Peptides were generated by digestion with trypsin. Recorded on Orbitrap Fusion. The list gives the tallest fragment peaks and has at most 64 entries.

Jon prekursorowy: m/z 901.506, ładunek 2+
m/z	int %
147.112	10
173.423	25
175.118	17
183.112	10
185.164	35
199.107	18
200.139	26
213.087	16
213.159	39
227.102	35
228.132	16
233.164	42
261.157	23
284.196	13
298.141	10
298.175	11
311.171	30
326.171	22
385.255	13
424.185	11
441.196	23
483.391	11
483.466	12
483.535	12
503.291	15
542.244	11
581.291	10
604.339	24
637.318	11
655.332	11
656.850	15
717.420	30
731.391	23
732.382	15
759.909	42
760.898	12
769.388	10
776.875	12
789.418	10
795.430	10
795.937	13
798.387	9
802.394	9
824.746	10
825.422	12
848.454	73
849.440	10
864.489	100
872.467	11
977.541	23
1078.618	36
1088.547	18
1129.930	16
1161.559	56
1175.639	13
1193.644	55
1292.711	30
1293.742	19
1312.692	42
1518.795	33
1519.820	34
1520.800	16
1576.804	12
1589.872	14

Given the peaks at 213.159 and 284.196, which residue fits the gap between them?
Gap 71.037: alanine (A), residue mass 71.037.

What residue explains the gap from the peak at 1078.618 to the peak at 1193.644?
With a residue mass of 115.027, aspartate (D) matches the gap of 115.026.

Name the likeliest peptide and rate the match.
VIAPEVDTIFLTTNLR [almost certain, 99%]

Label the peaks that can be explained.
y1 175.118; a2 185.164; b2 213.159; b3 284.196; internal APE 298.141; internal PEV 326.171; internal PEVD 441.196; y4 503.291; internal PEVDT 542.244; y5 604.339; internal PEVDTI 655.332; y6 717.420; y13^2 759.909; y14^2 795.430; y14^2+i 795.937; b8 825.422; y7 864.489; y9 1078.618; y10-H2O 1175.639; y10 1193.644; y11 1292.711; y13 1518.795

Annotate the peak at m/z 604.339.
m/z: 604.339 | Ion: y5 | Description: the last 5 residues (TTNLR), charge 1+

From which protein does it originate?
Putative pantetheine-phosphate adenylyltransferase (CLOSTASPAR_02789, C0D0K3, [Clostridium] asparagiforme), residues 21 to 36.

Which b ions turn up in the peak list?
b2, b3 and b8.

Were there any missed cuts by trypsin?
The peptide contains none.